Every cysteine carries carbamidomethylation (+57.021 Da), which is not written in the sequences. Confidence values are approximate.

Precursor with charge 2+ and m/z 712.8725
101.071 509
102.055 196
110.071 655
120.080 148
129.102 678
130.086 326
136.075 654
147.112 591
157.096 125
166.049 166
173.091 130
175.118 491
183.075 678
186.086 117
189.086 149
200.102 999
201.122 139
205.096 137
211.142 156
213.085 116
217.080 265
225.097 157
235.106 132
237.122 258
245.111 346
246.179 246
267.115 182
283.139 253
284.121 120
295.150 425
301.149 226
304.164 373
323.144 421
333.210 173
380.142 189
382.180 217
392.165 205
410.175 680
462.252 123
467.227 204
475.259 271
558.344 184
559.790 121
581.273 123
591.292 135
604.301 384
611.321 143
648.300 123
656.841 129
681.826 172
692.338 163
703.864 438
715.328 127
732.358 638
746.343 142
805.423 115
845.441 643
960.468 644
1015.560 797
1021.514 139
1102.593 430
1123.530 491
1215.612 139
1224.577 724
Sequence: AGGHSPLLTEESVK, very strong, 99%
Elemental formula: C61H101N17O22; Calculated monoisotopic mass: 1423.7307 Da; Mass error: -0.2 ppm; Backbone bonds with an ion: 10 of 13; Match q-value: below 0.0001; Taxon: Sparus aurata; Precursor neutral mass: 1423.730 Da; Order not fixed by the main ion series: A1-G3, P6-L7
Matched peaks: 101.071 = a2; 102.055 = imm E; 110.071 = imm H; 129.102 = y1-H2O; 130.086 = y1-NH3; 147.112 = y1; 186.086 = b3; 246.179 = y2; 295.150 = a4; 323.144 = b4; 333.210 = y3; 382.180 = a5; 392.165 = b5-H2O; 410.175 = b5; 462.252 = y4; 581.273 = b12-H2O^2; 591.292 = y5; 611.321 = y11-H2O^2; 692.338 = y6; 703.864 = p-H2O^2; 805.423 = y7; 1015.560 = y9; 1102.593 = y10

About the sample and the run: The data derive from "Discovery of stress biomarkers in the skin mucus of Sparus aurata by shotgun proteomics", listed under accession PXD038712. Material from Sparus aurata was analysed. Recorded for this sample: material: skin mucus; treatment: hypoxia. The sample was digested using trypsin. Instrument: Q Exactive.